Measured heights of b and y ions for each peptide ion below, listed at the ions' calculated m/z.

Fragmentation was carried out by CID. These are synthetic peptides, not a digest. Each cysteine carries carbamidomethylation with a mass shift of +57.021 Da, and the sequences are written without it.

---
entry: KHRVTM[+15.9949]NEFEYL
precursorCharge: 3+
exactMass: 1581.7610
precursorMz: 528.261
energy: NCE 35
mass: [211.635, 261.169, 266.161, 295.165, 311.693, 385.211, 422.262, 424.208, 442.232, 506.753, 521.331, 571.276, 580.287, 622.378, 644.809, 659.311, 700.319, 726.340, 727.840, 769.414, 814.362, 883.457, 1012.499, 1062.445, 1161.513]
rel: [1, 1, 1, 9, 1, 1, 1, 1, 1, 1, 1, 1, 2, 1, 35, 1, 1, 100, 35, 1, 1, 1, 1, 1, 1]
assignment: ["b3 2+", "b4 2+", "b2", "y2", "b5 2+", "b6 2+", "b3", "y3", "b7 2+", "b8 2+", "b4", "y4", "b9 2+", "b5", "b10 2+", "y10 2+", "y5", "b11 2+", "y11 2+", "b6", "y6", "b7", "b8", "y8", "y9"]

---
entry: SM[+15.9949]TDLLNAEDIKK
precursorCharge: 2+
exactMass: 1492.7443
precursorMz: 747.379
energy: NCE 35
mass: [235.075, 275.208, 336.122, 352.203, 388.292, 409.224, 451.149, 465.766, 503.319, 522.308, 564.233, 579.822, 630.346, 632.361, 674.327, 677.317, 703.398, 791.360, 817.441, 862.398, 930.525, 991.440, 1043.609, 1106.467, 1158.636, 1219.551, 1259.684, 1347.646]
rel: [11, 8, 5, 1, 17, 2, 16, 2, 23, 3, 13, 4, 36, 36, 2, 14, 46, 6, 100, 7, 70, 8, 41, 15, 24, 12, 39, 6]
assignment: ["b2", "y2", "b3", "y6 2+", "y3", "y7 2+", "b4", "y8 2+", "y4", "y9 2+", "b5", "y10 2+", "y11 2+", "y5", "b12 2+", "b6", "y6", "b7", "y7", "b8", "y8", "b9", "y9", "b10", "y10", "b11", "y11", "b12"]

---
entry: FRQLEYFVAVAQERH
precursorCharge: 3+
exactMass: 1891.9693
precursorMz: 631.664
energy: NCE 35
mass: [216.621, 221.114, 273.163, 285.143, 304.177, 312.178, 320.662, 370.196, 419.216, 432.235, 441.220, 455.249, 492.751, 542.285, 545.319, 569.279, 577.803, 610.315, 640.316, 662.856, 674.362, 731.378, 739.385, 791.407, 795.407, 810.422, 837.425, 869.457, 909.490, 984.494, 1056.558, 1083.562, 1154.599, 1219.622, 1253.668]
rel: [1, 1, 1, 3, 3, 8, 8, 13, 1, 4, 15, 10, 15, 39, 7, 42, 28, 79, 36, 4, 15, 2, 31, 7, 4, 31, 8, 100, 5, 16, 3, 12, 12, 1, 3]
assignment: ["b3 2+", "y3 2+", "b4 2+", "y4 2+", "b2", "y2", "y5 2+", "y6 2+", "b6 2+", "b3", "y3", "y8 2+", "b7 2+", "b8 2+", "b4", "y4", "b9 2+", "y10 2+", "y5", "b11 2+", "b5", "y12 2+", "y6", "b13 2+", "y13 2+", "y7", "b6", "b14 2+", "y8", "b7", "y9", "b8", "b9", "y10", "b10"]

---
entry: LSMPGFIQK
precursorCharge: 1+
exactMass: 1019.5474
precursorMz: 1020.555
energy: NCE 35
mass: [332.164, 388.255, 429.217, 486.238, 535.324, 592.345, 633.307, 689.398, 746.391, 820.439, 874.449, 907.471]
rel: [1, 6, 1, 1, 3, 3, 3, 100, 6, 20, 5, 3]
assignment: ["b3", "y3", "b4", "b5", "y4", "y5", "b6", "y6", "b7", "y7", "b8", "y8"]

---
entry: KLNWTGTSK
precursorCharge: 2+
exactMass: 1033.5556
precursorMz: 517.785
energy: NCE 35
mass: [147.113, 234.145, 242.186, 247.134, 322.182, 335.193, 340.174, 356.229, 392.214, 397.196, 401.216, 444.732, 453.738, 493.262, 542.309, 643.356, 679.341, 700.378, 793.384, 801.425, 888.457, 906.468]
rel: [2, 8, 8, 1, 3, 3, 2, 5, 15, 3, 1, 9, 12, 29, 5, 6, 27, 3, 100, 11, 32, 93]
assignment: ["y1", "y2", "b2", "y5 2+", "b5 2+", "y3", "y6 2+", "b3", "y4", "y7 2+", "b7 2+", "b8 2+", "y8 2+", "y5", "b4", "b5", "y6", "b6", "y7", "b7", "b8", "y8"]

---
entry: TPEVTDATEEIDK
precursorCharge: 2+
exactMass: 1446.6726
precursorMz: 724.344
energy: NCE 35
mass: [262.140, 328.150, 367.682, 375.224, 403.201, 427.219, 460.714, 504.266, 511.238, 528.266, 625.293, 633.309, 643.293, 673.820, 714.330, 734.357, 805.394, 815.378, 920.421, 944.421, 1021.468, 1073.463, 1120.537, 1186.547, 1249.579, 1301.574, 1346.632]
rel: [5, 17, 1, 5, 1, 20, 1, 10, 2, 6, 4, 9, 11, 49, 5, 16, 25, 2, 35, 3, 100, 4, 28, 4, 17, 4, 1]
assignment: ["y2", "b3", "y6 2+", "y3", "y7 2+", "b4", "y8 2+", "y4", "y9 2+", "b5", "y11 2+", "y5", "b6", "y12 2+", "b7", "y6", "y7", "b8", "y8", "b9", "y9", "b10", "y10", "b11", "y11", "b12", "y12"]

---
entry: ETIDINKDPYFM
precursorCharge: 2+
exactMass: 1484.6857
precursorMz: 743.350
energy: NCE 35
mass: [231.098, 297.127, 344.182, 459.209, 460.190, 465.232, 514.250, 557.243, 572.293, 595.290, 628.305, 668.825, 672.270, 800.365, 814.430, 914.408, 929.457, 1026.510, 1027.492, 1142.519, 1189.573, 1255.603, 1336.642, 1356.650]
rel: [1, 39, 1, 11, 9, 31, 17, 51, 31, 24, 37, 100, 60, 17, 12, 54, 49, 4, 16, 7, 54, 2, 1, 1]
assignment: ["b2", "y2", "b3", "b4", "y3", "b8 2+", "y8 2+", "y4", "b5", "b10 2+", "y10 2+", "b11 2+", "y5", "y6", "b7", "y7", "b8", "b9", "y8", "y9", "b10", "y10", "b11", "y11"]

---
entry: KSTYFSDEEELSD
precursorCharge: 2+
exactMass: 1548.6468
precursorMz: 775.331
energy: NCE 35
mass: [221.077, 317.182, 334.161, 415.190, 463.203, 479.711, 480.245, 544.233, 592.246, 608.754, 627.314, 665.296, 708.812, 714.346, 721.289, 829.373, 836.316, 923.348, 958.415, 1070.416, 1087.458, 1216.500, 1233.479, 1329.584, 1334.527, 1416.617, 1421.559]
rel: [9, 3, 11, 1, 7, 2, 16, 4, 5, 12, 29, 58, 100, 12, 13, 8, 3, 20, 9, 19, 25, 54, 4, 78, 1, 1, 1]
assignment: ["y2", "b3", "y3", "b7 2+", "y4", "b8 2+", "b4", "b9 2+", "y5", "b10 2+", "b5", "b11 2+", "b12 2+", "b6", "y6", "b7", "y7", "y8", "b8", "y9", "b9", "b10", "y10", "b11", "y11", "b12", "y12"]

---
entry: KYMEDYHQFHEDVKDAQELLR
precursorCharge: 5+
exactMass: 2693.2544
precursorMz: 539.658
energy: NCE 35
mass: [175.119, 201.147, 212.107, 265.668, 288.203, 292.166, 323.137, 329.698, 334.141, 357.877, 365.216, 396.219, 401.287, 414.846, 415.673, 422.730, 423.206, 439.233, 460.533, 484.203, 484.920, 486.777, 503.547, 530.330, 533.942, 536.311, 541.889, 548.232, 552.249, 574.912, 576.629, 593.825, 617.610, 621.766, 622.315, 655.953, 658.346, 658.388, 667.276, 676.669, 690.296, 715.012, 722.318, 726.876, 729.425, 758.026, 765.332, 800.410, 801.706, 803.027, 812.330, 830.339, 840.721, 844.452, 856.060, 861.865, 864.439, 925.912, 967.398, 972.547, 983.425, 1014.500, 1071.616, 1072.014, 1082.973, 1095.456, 1186.643, 1242.525, 1260.579, 1283.587, 1315.685, 1452.744]
rel: [8, 2, 1, 1, 15, 2, 1, 3, 1, 4, 2, 3, 27, 3, 2, 2, 4, 3, 13, 6, 13, 18, 100, 65, 1, 1, 1, 6, 5, 14, 19, 32, 10, 10, 55, 9, 46, 46, 79, 25, 22, 12, 8, 7, 10, 69, 9, 6, 8, 4, 2, 4, 1, 15, 2, 4, 3, 1, 1, 1, 1, 1, 1, 1, 1, 1, 1, 1, 1, 1, 1, 1]
assignment: ["y1", "y3 2+", "b3 2+", "y4 2+", "y2", "b2", "b7 3+", "y5 2+", "b5 2+", "y9 3+", "y6 2+", "y10 3+", "y3", "b9 3+", "b6 2+", "y7 2+", "b3", "y11 3+", "b10 3+", "b7 2+", "y12 3+", "y8 2+", "b11 3+", "y4", "y13 3+", "y9 2+", "b12 3+", "b8 2+", "b4", "b13 3+", "y14 3+", "y10 2+", "b14 3+", "b9 2+", "y15 3+", "b15 3+", "y11 2+", "y5", "b5", "y16 3+", "b10 2+", "y17 3+", "b17 3+", "y12 2+", "y6", "y18 3+", "b18 3+", "y13 2+", "y19 3+", "b19 3+", "b12 2+", "b6", "b20 3+", "y7", "y20 3+", "b13 2+", "y14 2+", "b14 2+", "b7", "y8", "b15 2+", "y16 2+", "y9", "y17 2+", "b17 2+", "b8", "y10", "b9", "b20 2+", "y20 2+", "y11", "y12"]

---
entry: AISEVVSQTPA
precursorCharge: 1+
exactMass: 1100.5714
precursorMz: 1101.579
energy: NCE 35
mass: [401.203, 416.214, 500.271, 503.246, 599.340, 602.314, 686.372, 701.383, 814.430, 830.425, 915.478, 917.457, 1012.531, 1030.542]
rel: [1, 1, 2, 1, 8, 1, 4, 1, 11, 1, 100, 1, 3, 1]
assignment: ["b4", "y4", "b5", "y5", "b6", "y6", "b7", "y7", "b8", "y8", "b9", "y9", "b10", "y10"]

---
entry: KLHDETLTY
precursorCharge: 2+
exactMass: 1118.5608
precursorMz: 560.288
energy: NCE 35
mass: [182.081, 242.186, 283.129, 312.161, 379.245, 396.213, 419.227, 469.751, 494.272, 497.261, 623.315, 626.303, 724.362, 741.330, 837.446, 878.389, 938.494, 991.473]
rel: [7, 2, 23, 1, 7, 2, 8, 100, 5, 2, 4, 2, 5, 2, 35, 3, 17, 1]
assignment: ["y1", "b2", "y2", "b5 2+", "b3", "y3", "b7 2+", "b8 2+", "b4", "y4", "b5", "y5", "b6", "y6", "b7", "y7", "b8", "y8"]

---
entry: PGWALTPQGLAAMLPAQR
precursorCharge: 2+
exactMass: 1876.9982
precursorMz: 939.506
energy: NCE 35
mass: [303.178, 341.161, 374.215, 412.198, 471.267, 514.289, 525.282, 578.319, 584.352, 626.330, 677.369, 715.392, 723.382, 769.430, 786.429, 851.441, 857.466, 862.469, 908.462, 970.550, 1021.547, 1027.572, 1092.584, 1155.630, 1163.621, 1252.683, 1294.661, 1353.731, 1407.745, 1466.815, 1504.798, 1537.852, 1575.835, 1703.894, 1723.931, 1780.953]
rel: [1, 3, 1, 6, 18, 1, 7, 1, 9, 13, 1, 5, 1, 1, 9, 2, 11, 2, 4, 3, 5, 6, 4, 2, 3, 100, 6, 26, 15, 8, 1, 3, 1, 2, 1, 1]
assignment: ["y2", "b3", "y3", "b4", "y4", "y10 2+", "b5", "y11 2+", "y5", "b6", "y13 2+", "y6", "b7", "y15 2+", "y7", "b8", "y8", "y16 2+", "b9", "y9", "b10", "y10", "b11", "y11", "b12", "y12", "b13", "y13", "b14", "y14", "b15", "y15", "b16", "b17", "y16", "y17"]

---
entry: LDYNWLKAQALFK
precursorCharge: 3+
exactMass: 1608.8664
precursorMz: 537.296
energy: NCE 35
mass: [229.118, 294.181, 339.203, 392.182, 403.250, 407.265, 459.792, 478.302, 502.764, 506.225, 552.832, 602.311, 606.361, 609.853, 677.398, 691.385, 692.304, 732.388, 748.898, 805.388, 805.493, 918.577, 933.483, 1004.520, 1132.579, 1218.699]
rel: [7, 1, 1, 1, 5, 1, 5, 2, 3, 3, 8, 1, 3, 11, 5, 100, 14, 1, 32, 2, 2, 1, 1, 1, 1, 1]
assignment: ["b2", "y2", "y6 2+", "b3", "y7 2+", "y3", "y8 2+", "y4", "b8 2+", "b4", "y9 2+", "b10 2+", "y5", "y10 2+", "y6", "y11 2+", "b5", "b12 2+", "y12 2+", "b6", "y7", "y8", "b7", "b8", "b9", "y10"]